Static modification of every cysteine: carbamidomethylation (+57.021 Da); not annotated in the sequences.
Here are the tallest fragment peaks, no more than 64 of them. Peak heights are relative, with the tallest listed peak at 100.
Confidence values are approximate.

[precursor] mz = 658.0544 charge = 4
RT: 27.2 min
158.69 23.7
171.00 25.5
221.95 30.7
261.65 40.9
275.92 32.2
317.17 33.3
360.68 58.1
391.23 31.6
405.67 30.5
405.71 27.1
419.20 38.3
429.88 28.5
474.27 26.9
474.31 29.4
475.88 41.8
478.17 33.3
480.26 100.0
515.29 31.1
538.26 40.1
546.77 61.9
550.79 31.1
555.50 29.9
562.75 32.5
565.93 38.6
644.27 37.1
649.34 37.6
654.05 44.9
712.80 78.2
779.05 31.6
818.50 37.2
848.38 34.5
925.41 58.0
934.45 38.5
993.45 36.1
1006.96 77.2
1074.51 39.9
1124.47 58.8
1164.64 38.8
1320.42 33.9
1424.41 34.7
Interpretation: HRNPQSVDGTIHYDGN[+0.9840]GYHFTGR (high, 95%)
Elemental formula: C113H161N37O37 | Calculated mass: 2628.1854 Da | Mass error: +1.2 ppm | Backbone bonds with an ion: 11 of 22 | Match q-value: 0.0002 | From protein: Candidate beta-1,3-glucanase Glycoside hydrolase family 16 (Fjoh_4177, A5FC91) | Residues: 169-191 | Taxon: Flavobacterium johnsoniae | Observed mass: 2628.188 Da
Identified fragments:
* 480.26 = y4
* 712.80 = y12++
* 1006.96 = b18++
* 546.77 = b10++
* 1124.47 = y10
* 360.68 = b6++
* 925.41 = b17++
* 538.26 = b10-NH3++
* 1074.51 = b10-H2O
* 565.93 = y15+++
* 934.45 = b8
* 419.20 = y7++
* 644.27 = y11++
* 848.38 = y15++
* 317.17 = b5++
* 562.75 = y10++

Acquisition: Source organism: Flavobacterium johnsoniae UW101. Conditions of this sample: strain: UW101; extract: SDS-PAGE gel bands, trypsin digest. Cleaved with trypsin. MS used: Orbitrap Fusion Lumos.